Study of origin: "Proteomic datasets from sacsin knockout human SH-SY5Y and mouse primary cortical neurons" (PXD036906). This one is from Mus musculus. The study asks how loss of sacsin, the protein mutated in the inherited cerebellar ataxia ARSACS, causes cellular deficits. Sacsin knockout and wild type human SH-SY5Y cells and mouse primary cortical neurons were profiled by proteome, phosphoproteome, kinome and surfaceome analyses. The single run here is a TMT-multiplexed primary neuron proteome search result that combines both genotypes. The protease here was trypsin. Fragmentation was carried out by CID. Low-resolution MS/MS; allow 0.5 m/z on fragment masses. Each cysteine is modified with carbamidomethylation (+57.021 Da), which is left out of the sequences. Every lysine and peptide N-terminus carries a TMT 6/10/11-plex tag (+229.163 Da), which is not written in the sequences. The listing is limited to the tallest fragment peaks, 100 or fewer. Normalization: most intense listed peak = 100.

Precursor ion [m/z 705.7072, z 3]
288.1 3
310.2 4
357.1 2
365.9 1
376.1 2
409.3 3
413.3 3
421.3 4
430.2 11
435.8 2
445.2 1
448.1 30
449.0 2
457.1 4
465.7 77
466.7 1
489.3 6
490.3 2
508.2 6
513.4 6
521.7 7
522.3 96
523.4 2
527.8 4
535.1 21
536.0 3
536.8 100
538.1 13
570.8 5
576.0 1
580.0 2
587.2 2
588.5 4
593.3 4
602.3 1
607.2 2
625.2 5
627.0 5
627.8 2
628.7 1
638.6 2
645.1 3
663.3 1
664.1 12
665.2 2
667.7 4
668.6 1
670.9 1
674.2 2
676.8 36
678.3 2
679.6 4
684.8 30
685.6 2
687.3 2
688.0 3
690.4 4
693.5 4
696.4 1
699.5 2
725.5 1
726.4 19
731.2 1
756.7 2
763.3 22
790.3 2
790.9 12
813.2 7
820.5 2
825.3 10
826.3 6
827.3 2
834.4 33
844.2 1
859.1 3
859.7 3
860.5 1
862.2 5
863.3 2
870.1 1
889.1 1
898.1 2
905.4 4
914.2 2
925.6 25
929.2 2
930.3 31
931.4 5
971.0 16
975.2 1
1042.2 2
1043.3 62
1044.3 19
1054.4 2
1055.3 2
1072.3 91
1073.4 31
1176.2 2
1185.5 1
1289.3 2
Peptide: NQDSGQAIPLVVESCIR
Probability: 0.99
Competing matches: n/a
Mods: only the fixed ones | Elemental formula: C86[13C]4H152N25[15N]O30S | Intensity explained: 76% | Bonds covered: 11 of 16 | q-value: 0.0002 | Protein match: SLIT-ROBO Rho GTPase activating protein 3 (Srgap3, E9QN14) | Observed mass: 2114.100 Da | Residues whose order the peaks leave open: N1-D3, S4-A7
Explained peaks: 288.1 -> y2 | 430.2 -> y3-H2O or b6++ | 448.1 -> y3 | 449.0 -> y3 M+1 | 465.7 -> b7++ | 522.3 -> b8++ | 535.1 -> y4 | 536.0 -> y4 M+1 | 536.8 -> y9++ | 570.8 -> b9++ | 587.2 -> b3 | 593.3 -> y10++ | 664.1 -> y5 | 665.2 -> y5 M+1 | 667.7 -> b11-H2O++ | 676.8 -> b11++ | 726.4 -> b12++ | 763.3 -> y6 | 790.9 -> b13++ | 825.3 -> b14-H2O++ | 834.4 -> b14++ | 862.2 -> y7 | 863.3 -> y7 M+1 | 905.4 -> b15-H2O++ | 930.3 -> b7 | 931.4 -> b7 M+1 | 971.0 -> b16++ | 1043.3 -> b8 | 1044.3 -> b8 M+1 | 1072.3 -> y9 | 1073.4 -> y9 M+1